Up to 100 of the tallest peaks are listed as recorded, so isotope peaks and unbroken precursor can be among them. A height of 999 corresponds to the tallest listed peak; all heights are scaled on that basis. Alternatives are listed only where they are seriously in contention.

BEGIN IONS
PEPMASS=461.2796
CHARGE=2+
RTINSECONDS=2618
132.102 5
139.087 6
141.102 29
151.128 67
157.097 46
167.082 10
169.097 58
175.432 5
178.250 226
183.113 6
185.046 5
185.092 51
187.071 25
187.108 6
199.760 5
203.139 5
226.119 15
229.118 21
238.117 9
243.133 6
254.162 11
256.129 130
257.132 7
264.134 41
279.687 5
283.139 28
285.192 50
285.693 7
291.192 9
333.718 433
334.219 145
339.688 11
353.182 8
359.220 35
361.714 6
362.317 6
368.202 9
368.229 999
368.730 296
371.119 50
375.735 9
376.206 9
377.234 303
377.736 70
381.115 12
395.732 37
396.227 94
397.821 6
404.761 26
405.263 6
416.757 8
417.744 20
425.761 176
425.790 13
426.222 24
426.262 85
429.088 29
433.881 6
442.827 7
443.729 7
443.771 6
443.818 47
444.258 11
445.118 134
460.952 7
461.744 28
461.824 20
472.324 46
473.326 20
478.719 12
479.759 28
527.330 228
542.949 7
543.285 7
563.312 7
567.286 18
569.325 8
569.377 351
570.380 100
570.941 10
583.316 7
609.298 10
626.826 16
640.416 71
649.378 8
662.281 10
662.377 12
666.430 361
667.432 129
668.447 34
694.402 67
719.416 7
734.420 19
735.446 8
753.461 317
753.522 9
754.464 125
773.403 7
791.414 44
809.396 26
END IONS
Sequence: APSPPLRAL
ID confidence: 99%
Also possible: none
Precursor mass error: +0.3 ppm
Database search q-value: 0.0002
Taxon: Homo sapiens
Residues whose order the peaks leave open: none
Annotated peaks:
- 132.102: y1
- 141.102: a2
- 157.097: internal-PS-28
- 167.082: internal-PS-18
- 169.097: b2
- 185.092: internal-PS
- 203.139: y2
- 238.117: b3-18
- 256.129: b3
- 257.132: b3 isotope
- 285.192: y5^2+
- 285.693: y5^2+ isotope
- 333.718: y6^2+
- 334.219: y6^2+ isotope
- 353.182: b4
- 368.229: y7-18^2+
- 368.730: y7-18^2+ isotope
- 377.234: y7^2+
- 377.736: y7^2+ isotope
- 395.732: b8^2+
- 416.757: y8-18^2+
- 425.761: y8^2+
- 426.262: y8^2+ isotope
- 472.324: y4
- 473.326: y4 isotope
- 563.312: b6
- 569.377: y5
- 570.380: y5 isotope
- 666.430: y6
- 667.432: y6 isotope
- 719.416: b7
- 735.446: y7-18
- 753.461: y7
- 754.464: y7 isotope

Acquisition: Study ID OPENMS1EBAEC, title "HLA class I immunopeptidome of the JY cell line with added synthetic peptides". The sample under study is from Homo sapiens. These peptides were analyzed without prior protease digestion. Spectra were acquired by CID fragmentation.